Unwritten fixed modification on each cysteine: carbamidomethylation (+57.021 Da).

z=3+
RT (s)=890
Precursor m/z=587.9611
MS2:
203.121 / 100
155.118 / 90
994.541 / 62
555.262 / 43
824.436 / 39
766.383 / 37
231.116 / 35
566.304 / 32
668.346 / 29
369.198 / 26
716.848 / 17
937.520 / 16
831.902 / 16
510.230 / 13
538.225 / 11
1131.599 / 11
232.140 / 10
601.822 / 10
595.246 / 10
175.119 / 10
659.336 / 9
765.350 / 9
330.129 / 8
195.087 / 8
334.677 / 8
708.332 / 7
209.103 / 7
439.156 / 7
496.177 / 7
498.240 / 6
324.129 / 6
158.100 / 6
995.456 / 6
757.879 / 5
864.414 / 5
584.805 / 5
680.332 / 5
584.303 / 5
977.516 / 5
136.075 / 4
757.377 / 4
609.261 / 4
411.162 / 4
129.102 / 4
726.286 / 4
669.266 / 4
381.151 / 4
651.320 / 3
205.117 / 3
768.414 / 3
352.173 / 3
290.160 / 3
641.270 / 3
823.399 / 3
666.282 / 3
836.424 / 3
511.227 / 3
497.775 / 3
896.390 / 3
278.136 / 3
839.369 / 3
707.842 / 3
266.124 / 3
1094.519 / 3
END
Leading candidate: VMVDDAHGLGVIGEHGR, very high, 99%
Mods: none; Calculated monoisotopic mass: 1760.8628 Da; Mass error: -0.8 ppm; Intensity explained: 73%; Cleavages seen: 16 of 16; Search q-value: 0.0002; Protein match: Putative 8-amino-7-oxononanoate synthase/2-amino-3-ketobutyrate coenzyme A ligase (Cst_c23550, L7VM73); Position in protein: 204-220; Measured neutral mass: 1760.861 Da; Order not fixed by the main ion series: none
Explained peaks: [(175.119, "y1"), (195.087, "HG internal"), (203.121, "a2"), (209.103, "AH internal"), (231.116, "b2"), (232.140, "y2"), (266.124, "AHG internal"), (278.136, "y5²⁺"), (324.129, "DAH internal"), (330.129, "VDD internal"), (334.677, "y6²⁺"), (352.173, "y3-NH3"), (369.198, "y3"), (381.151, "DAHG internal"), (439.156, "DDAH internal"), (497.775, "y10²⁺"), (498.240, "y4"), (555.262, "y5"), (566.304, "y11²⁺"), (601.822, "y12²⁺"), (651.320, "y6-NH3"), (659.336, "y13²⁺"), (668.346, "y6"), (707.842, "y14-H2O²⁺"), (708.332, "y14-NH3²⁺"), (716.848, "y14²⁺"), (757.377, "y15-H2O²⁺"), (757.879, "y15-H2O²⁺+i"), (766.383, "y15²⁺"), (824.436, "y8"), (831.902, "y16²⁺"), (937.520, "y9"), (977.516, "y10-NH3"), (994.541, "y10"), (995.456, "b10"), (1094.519, "b11"), (1131.599, "y11")]

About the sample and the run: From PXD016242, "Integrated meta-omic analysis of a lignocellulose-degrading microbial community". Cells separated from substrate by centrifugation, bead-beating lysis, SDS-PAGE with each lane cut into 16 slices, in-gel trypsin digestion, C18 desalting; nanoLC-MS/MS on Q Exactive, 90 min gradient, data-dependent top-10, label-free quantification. Sample conditions: organism: SEM1b microbial consortium (Ruminiclostridium thermocellum, Coprothermobacter proteolyticus, Methanothermobacter thermautotrophicus and others); material: cells from culture; medium: spruce cellulose medium; time: 18 h. Cleavage enzyme: trypsin. Spectra were recorded on Q Exactive using HCD fragmentation.